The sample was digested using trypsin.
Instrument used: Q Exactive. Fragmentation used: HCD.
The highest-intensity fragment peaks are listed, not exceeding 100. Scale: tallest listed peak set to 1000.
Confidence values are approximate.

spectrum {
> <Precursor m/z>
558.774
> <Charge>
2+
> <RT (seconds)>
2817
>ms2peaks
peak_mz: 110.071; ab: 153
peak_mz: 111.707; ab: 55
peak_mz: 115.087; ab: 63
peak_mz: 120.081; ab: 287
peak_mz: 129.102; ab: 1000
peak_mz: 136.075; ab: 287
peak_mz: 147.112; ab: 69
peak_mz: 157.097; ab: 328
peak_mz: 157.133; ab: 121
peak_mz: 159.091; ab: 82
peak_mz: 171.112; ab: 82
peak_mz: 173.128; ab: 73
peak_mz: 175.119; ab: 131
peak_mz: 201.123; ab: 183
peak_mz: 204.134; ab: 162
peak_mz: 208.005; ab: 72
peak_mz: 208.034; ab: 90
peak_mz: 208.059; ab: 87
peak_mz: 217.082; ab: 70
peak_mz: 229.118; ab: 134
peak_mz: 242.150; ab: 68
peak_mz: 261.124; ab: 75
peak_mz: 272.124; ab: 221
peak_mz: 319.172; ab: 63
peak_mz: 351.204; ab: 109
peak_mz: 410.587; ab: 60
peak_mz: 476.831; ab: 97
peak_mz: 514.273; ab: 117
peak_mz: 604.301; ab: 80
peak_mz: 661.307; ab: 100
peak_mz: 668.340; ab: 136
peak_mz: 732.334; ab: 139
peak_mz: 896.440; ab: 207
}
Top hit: GVDLAM(+15.99)YFGK 99%
Molecular formula: C51H77N11O15S; Neutral mass: 1115.533 Da
Annotation: 129.102 [a2] | 157.097 [b2] | 120.081 [F immonium] | 136.075 [Y immonium] | 272.124 [b3] | 201.123 [internal-DL-CO] | 204.134 [y2] | 732.334 [y6] | 668.340 [y6-CH4SO] | 229.118 [internal-DL] | 514.273 [y4] | 351.204 [y3] | 661.307 [y5] | 147.112 [y1]